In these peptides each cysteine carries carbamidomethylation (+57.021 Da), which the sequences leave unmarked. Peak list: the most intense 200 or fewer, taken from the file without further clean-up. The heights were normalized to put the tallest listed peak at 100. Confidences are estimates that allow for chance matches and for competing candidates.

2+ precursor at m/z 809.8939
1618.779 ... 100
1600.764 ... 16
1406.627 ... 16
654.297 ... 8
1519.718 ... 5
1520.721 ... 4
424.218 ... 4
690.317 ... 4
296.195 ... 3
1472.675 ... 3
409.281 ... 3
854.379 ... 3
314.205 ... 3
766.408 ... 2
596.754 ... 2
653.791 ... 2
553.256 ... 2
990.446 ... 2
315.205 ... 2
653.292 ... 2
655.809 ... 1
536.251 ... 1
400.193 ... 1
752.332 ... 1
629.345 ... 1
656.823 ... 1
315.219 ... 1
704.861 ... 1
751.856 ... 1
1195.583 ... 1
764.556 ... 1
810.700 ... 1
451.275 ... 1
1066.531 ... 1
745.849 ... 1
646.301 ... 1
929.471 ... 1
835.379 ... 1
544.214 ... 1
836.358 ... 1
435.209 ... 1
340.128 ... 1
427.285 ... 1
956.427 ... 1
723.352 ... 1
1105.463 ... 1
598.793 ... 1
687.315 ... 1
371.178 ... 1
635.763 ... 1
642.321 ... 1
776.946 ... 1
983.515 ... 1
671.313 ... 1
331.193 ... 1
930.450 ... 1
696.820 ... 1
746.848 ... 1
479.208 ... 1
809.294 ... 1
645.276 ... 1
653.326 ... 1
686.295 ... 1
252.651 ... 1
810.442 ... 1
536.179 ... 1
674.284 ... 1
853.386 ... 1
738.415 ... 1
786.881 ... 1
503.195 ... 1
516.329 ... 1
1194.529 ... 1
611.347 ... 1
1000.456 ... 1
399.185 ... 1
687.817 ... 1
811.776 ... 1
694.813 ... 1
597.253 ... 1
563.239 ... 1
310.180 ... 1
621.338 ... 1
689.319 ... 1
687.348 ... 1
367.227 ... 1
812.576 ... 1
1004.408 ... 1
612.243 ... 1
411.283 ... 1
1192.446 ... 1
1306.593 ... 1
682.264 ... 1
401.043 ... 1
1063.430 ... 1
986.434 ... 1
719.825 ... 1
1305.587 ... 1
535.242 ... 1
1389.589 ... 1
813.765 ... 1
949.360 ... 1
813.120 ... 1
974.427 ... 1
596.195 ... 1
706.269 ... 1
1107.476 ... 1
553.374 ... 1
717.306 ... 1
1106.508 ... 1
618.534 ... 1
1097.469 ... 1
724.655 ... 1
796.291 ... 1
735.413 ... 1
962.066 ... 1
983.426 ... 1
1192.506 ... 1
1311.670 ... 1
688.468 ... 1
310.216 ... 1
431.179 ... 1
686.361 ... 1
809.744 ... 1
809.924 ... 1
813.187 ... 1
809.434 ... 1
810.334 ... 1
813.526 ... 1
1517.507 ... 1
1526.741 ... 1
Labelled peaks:
296.195,b3-H2O
310.180,y2
314.205,b3
409.281,b4-H2O
424.218,y3
427.285,b4
535.242,y4-H2O
544.214,int YHEN
553.256,y4
596.754,y9²⁺
597.253,y9²⁺ iso1
611.347,b6-H2O
629.345,b6
646.301,b11-H2O²⁺
653.292,y10²⁺
653.791,y10²⁺ iso1
690.317,y5
694.813,y11-H2O²⁺
738.415,a7
751.856,y12-NH3²⁺
766.408,b7
835.379,y6-H2O
836.358,y6-NH3
853.386,y6
929.471,b8
990.446,y7
1066.531,b9
1105.463,y8
1192.506,y9
1195.583,b10
1305.587,y10
1306.593,y10 iso1
1389.589,y11-NH3
1406.627,y11
1472.675,b12
1519.718,y12
1520.721,y12 iso1
1618.779,precursor
Call: VITLSDHYHENYK
Est. probability: 99%
PTMs: none; Chemical formula: C73H107N19O23; Monoisotopic mass: 1617.7787 Da; Mass error: -3.4 ppm; Backbone bonds with an ion: 12 of 12; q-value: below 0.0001; Protein: Iron transport multicopper oxidase FET5 (FET5, P43561); Organism: Saccharomyces cerevisiae; Neutral mass: 1617.773 Da; Order taken from the database: none

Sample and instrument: The sample originates from Saccharomyces cerevisiae. Experimental condition: strain: BY4741; material: isolated vacuoles; genotype: vps35 deletion; time: stationary phase. Proteolysis: trypsin. The instrument in this experiment was timsTOF Pro.